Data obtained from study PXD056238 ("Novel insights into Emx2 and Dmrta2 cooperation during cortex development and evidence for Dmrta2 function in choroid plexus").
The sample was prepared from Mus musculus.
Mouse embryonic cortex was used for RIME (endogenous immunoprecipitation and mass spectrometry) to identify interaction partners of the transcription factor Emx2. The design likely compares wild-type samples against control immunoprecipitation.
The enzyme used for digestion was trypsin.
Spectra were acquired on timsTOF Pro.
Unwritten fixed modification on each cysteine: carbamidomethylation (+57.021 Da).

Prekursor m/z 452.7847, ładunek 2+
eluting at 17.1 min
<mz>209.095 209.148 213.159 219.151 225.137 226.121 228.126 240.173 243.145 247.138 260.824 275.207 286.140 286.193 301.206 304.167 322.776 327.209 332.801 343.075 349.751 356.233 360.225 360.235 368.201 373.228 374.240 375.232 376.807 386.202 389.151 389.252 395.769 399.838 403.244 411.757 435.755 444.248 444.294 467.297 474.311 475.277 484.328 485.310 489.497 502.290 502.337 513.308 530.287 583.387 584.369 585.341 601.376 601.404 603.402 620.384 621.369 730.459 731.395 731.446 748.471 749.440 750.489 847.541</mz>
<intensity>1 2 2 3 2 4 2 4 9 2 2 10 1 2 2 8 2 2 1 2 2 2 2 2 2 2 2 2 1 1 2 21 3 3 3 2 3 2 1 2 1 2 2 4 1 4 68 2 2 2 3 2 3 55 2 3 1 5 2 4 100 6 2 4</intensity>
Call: GVFVLNKK
Posterior probability: 99%
Formula: C43H73N11O10 | Monoisotopic mass: 903.5542 Da | Matched intensity: 72% | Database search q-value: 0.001 | Precursor neutral mass: 903.555 Da | Order not shown by the fragments: none
Explained peaks:
| m/z | ion |
|---|---|
| 213.16 | int(VL) |
| 243.15 | int(NK) |
| 275.21 | y2 |
| 301.21 | y5^2+ |
| 304.17 | b3 |
| 356.23 | int(LNK) |
| 389.25 | y3 |
| 484.33 | y4-H2O |
| 485.31 | y4-NH3 |
| 502.34 | y4 |
| 601.40 | y5 |
| 731.45 | y6-NH3 |
| 748.47 | y6 |
| 847.54 | y7 |